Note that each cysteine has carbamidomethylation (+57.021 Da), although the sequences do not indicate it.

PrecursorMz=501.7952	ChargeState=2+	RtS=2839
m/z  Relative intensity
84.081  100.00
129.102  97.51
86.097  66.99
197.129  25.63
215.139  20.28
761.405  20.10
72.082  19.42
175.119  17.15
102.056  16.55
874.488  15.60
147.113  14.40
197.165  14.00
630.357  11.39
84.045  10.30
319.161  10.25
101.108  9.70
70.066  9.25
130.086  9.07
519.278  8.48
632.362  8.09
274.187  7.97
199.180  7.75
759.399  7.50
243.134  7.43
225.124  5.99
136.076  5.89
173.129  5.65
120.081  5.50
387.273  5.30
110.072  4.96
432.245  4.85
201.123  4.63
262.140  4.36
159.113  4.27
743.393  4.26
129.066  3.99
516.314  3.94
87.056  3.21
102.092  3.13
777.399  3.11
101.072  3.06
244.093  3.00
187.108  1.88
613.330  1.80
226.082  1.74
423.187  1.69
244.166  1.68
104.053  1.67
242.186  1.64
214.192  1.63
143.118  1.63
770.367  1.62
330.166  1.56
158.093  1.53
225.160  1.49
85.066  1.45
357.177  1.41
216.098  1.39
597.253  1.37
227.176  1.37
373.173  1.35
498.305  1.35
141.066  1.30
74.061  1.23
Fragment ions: imm K-NH3 84.081, y_1-H2O+ 129.102, imm L/I 86.097, y_7+ 761.405, imm E 102.056, y_8+ 874.488, y_1+ 147.113, imm E-H2O 84.045, y_3+ 319.161, a_1+ 101.108, y_1-NH3+ 130.086, y_5+ 519.278, y_6+ 632.362, y_4+ 432.245, y_2+ 262.140, y_7-H2O+ 743.393, b_2+ 242.186, a_2+ 214.192, ELS internal 330.166, b_2-NH3+ 225.160, SLGD internal 373.173
Top candidate: KIELSLGDK (very high)
Calculated mass: 1001.5757 Da | Intensity explained: 63% | Backbone bonds with an ion: 8 of 8 | Neutral mass: 1001.576 Da

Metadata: Digestion: trypsin. Run on Q Exactive.